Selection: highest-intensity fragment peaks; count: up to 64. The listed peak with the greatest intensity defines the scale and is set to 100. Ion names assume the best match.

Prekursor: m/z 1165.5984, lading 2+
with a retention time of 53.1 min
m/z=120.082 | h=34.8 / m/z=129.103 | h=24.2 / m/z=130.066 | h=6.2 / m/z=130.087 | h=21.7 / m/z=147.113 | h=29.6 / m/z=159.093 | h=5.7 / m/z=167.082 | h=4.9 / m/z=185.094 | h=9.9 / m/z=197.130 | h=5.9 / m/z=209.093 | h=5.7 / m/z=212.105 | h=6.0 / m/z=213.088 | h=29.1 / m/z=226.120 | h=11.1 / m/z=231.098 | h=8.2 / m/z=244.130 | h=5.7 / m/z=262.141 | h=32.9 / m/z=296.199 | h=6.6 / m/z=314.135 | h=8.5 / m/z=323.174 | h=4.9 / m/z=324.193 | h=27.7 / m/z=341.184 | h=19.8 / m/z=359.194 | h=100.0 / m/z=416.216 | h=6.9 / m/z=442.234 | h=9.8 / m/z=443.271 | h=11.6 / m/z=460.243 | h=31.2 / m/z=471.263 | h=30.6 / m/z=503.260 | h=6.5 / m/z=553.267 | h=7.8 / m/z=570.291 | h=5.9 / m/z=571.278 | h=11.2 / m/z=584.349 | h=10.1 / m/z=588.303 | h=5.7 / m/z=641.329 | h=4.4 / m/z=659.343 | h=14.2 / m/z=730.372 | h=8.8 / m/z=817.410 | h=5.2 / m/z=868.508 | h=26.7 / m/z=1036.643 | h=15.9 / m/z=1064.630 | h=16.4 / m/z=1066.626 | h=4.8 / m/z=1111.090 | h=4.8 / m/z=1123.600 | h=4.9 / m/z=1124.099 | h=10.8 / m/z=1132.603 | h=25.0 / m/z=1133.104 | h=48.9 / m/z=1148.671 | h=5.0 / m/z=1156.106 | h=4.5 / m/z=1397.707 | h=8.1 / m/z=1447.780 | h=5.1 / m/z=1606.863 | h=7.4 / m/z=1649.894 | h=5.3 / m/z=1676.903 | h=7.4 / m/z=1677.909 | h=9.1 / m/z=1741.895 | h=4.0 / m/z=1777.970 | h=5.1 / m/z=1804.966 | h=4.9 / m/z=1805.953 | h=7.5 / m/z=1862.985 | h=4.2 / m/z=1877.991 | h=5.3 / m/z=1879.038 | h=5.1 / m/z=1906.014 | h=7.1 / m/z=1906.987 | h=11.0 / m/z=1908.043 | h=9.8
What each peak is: y3 = 359.194; immonium F = 120.082; y2 = 262.141; y4 = 460.243; b4-NH3 = 471.263; y1 = 147.113; int. PD = 213.088; b3-NH3 = 324.193; b7-NH3 = 868.508; y1-H2O = 129.103; y1-NH3 = 130.087; y3-H2O = 341.184; b9-NH3 = 1064.630; y6 = 659.343; y5-NH3 = 571.278; b5-NH3 = 584.349; int. PD-CO = 185.094; y4-H2O = 442.234; y7 = 730.372; int. TPD = 314.135; int. PV = 197.130; y5-H2O = 570.291; immonium W = 159.093; y2-H2O = 244.130; y5 = 588.303; y8 = 817.410; y6-H2O = 641.329
Potential peptides:
- QIVFLQRPVMWN[+0.9840]SAAQTPDK (45%)
- QIVFLQRPVMWNSAAQTPDK isolated at M+1 (15%)
- Q[+0.9840]IVFLQRPVMWNSAAQTPDK (15%)
- QIVFLQ[+0.9840]RPVMWNSAAQTPDK (10%)
Source protein: Raftlin-2 (RFTN2, Q52LD8) | Location: 393-412 | Species: Homo sapiens

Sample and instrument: Derived from Homo sapiens. Protease for the digest: trypsin. These are HCD spectra.